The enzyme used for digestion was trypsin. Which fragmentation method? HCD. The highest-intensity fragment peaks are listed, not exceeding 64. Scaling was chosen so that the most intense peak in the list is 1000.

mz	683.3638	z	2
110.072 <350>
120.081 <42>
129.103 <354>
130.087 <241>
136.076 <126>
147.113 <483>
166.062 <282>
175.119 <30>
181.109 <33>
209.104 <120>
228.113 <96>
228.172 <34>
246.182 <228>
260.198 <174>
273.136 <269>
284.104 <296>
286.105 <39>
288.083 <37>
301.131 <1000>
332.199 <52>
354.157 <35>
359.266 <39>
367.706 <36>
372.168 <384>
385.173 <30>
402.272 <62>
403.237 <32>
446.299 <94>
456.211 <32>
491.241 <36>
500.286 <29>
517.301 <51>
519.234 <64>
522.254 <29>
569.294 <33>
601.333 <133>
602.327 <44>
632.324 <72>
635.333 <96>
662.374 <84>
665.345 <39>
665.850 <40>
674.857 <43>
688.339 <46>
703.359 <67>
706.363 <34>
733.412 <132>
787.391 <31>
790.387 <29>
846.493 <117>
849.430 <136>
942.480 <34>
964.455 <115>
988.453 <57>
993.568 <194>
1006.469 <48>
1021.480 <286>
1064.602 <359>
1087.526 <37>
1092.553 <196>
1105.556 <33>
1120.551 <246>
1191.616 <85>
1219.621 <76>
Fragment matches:
129.103: y1-H2O
130.087: y1-NH3
136.076: immonium Y
147.113: y1
228.172: y2-H2O
246.182: y2
288.083: internal DDG
367.706: b6^2
402.272: y4
517.301: y5
522.254: b4
632.324: y6
635.333: b5
674.857: precursor-NH3^2
849.430: b7
964.455: b8
1021.480: b9
1092.553: a10
1120.551: b10
1191.616: y11-H2O
1219.621: b11
Shortlist: {"RYAMLVDDGVVK": "99%"}
Mods: none
Calculated mass: 1364.7122 Da
Precursor error: +0.6 ppm
Intensity explained: 37%
Order taken from the database: R1-M4
Apparently also in the isolation window: YHAFLASESVIK (2+), giving y2 260.198, b2 301.131, y3 359.266, b3 372.168, y4 446.299, b4 519.234, y6 662.374, b6 703.359, y7 733.412, b7 790.387, y8 846.493, y9 993.568, b9 1006.469, y10 1064.602